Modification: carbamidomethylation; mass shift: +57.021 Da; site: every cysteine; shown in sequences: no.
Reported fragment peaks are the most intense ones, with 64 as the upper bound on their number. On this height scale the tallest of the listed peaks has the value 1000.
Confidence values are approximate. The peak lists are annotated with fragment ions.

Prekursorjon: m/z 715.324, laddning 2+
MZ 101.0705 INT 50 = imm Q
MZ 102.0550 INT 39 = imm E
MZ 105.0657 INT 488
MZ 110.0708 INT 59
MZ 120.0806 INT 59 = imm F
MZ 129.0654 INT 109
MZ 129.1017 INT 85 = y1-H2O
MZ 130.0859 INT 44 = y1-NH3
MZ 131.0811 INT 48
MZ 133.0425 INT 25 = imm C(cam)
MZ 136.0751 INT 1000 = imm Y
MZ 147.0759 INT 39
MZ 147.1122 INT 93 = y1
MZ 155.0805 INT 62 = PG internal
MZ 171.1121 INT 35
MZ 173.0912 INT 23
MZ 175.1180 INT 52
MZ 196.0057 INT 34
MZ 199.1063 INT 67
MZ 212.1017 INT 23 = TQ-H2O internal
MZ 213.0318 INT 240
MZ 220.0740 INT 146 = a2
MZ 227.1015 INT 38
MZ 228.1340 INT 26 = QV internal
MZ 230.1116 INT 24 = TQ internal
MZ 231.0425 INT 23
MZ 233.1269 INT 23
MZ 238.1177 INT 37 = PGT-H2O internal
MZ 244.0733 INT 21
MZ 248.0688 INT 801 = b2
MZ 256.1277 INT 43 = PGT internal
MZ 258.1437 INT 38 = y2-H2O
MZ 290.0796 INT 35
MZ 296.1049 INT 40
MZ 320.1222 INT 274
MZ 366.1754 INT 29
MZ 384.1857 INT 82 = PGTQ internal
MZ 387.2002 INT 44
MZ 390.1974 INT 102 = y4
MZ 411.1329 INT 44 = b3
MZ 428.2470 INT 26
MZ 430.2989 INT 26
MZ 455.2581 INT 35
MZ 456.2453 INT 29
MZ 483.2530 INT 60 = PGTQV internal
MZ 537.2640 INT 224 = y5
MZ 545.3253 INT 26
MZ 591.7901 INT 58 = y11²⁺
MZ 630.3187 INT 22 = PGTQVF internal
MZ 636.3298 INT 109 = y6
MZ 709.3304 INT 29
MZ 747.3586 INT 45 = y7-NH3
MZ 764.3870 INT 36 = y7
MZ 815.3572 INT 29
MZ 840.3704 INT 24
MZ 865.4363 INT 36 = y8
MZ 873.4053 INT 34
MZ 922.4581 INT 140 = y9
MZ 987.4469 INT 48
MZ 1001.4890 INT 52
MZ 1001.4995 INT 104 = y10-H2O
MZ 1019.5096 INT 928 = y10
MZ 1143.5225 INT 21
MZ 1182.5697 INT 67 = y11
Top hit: SCYPGTQVFGGEK - firm, 99%
Modified residues: only the fixed ones
Chemical formula: C62H92N16O21S
Cleavages seen: 9 of 12
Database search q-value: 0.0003
Neutral mass: 1428.633 Da
Stretches of unproven order: S1-C2, G10-E12

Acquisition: The digest was prepared with trypsin. Run on Q Exactive. Note that fragments of known charge are reported as if singly charged.